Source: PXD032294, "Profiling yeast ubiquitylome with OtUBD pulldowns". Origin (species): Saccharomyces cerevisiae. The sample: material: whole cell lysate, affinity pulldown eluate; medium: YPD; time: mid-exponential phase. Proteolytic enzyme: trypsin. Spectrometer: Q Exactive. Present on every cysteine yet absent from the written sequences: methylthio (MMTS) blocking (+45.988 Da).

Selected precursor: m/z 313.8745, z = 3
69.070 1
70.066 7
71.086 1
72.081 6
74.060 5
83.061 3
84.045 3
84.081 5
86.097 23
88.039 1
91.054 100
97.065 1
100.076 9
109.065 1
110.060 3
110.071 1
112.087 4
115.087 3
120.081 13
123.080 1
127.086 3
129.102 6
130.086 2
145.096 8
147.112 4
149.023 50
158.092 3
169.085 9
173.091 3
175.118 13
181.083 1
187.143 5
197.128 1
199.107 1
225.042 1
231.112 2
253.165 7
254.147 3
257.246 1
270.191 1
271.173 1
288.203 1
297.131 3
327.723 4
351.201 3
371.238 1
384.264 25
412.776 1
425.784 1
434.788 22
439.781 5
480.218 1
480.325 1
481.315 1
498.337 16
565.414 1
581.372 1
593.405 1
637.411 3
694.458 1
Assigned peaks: 175.118 [y1], 288.203 [y2], 498.337 [y4], 327.723 [y5²⁺], 384.264 [y6²⁺], 434.788 [y7²⁺], 173.091 [b2], 158.092 [y1-NH3], 270.191 [y2-H2O], 271.173 [y2-NH3], 480.325 [y4-H2O], 481.315 [y4-NH3], 637.411 [y5-NH3], 425.784 [y7-H2O²⁺], 145.096 [a2], 371.238 [TLR internal], 70.066 [imm. P], 74.060 [imm. T], 86.097 [imm. L/I], 112.087 [imm. R-NH3]
Peptide call: ATLRPLLR (99%)
PTMs: none
Monoisotopic mass: 938.6025 Da
Backbone bonds with an ion: 6 of 7
Protein: Heat shock protein 60, mitochondrial (HSP60, P19882)
Location: 11-18
Measured neutral mass: 938.602 Da
Order not fixed by the main ion series: P5-L6